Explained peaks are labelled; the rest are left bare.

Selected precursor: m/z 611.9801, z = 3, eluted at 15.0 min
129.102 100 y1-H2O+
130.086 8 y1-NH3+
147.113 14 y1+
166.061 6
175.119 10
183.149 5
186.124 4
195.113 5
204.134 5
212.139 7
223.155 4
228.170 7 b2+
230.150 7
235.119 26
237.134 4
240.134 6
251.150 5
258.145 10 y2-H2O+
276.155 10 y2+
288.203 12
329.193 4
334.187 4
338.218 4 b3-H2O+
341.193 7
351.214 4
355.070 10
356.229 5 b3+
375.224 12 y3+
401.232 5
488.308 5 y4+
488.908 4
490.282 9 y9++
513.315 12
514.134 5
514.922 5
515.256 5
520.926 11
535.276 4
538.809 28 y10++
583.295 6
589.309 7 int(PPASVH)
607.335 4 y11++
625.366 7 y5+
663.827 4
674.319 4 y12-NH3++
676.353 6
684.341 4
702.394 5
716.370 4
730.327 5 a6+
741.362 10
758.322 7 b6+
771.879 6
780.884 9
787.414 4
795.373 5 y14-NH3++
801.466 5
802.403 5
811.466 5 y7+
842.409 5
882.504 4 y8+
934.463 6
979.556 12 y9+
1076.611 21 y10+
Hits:
#1 KVQNC(triox)HPPASVHIVEK | 85%
Mods: trioxidation on C5; Theoretical neutral mass: 1832.9203 Da; Precursor error: -1.0 ppm; Intensity explained: 52%; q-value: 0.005; Protein's organism: Acetivibrio thermocellus

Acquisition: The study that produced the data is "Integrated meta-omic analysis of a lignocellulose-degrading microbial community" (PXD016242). Sample conditions: organism: SEM1b microbial consortium (Ruminiclostridium thermocellum, Coprothermobacter proteolyticus, Methanothermobacter thermautotrophicus and others); material: cells from culture; medium: spruce cellulose medium; time: 23 h. Protease for the digest: trypsin. The spectra come from Q Exactive, and fragmentation was by HCD.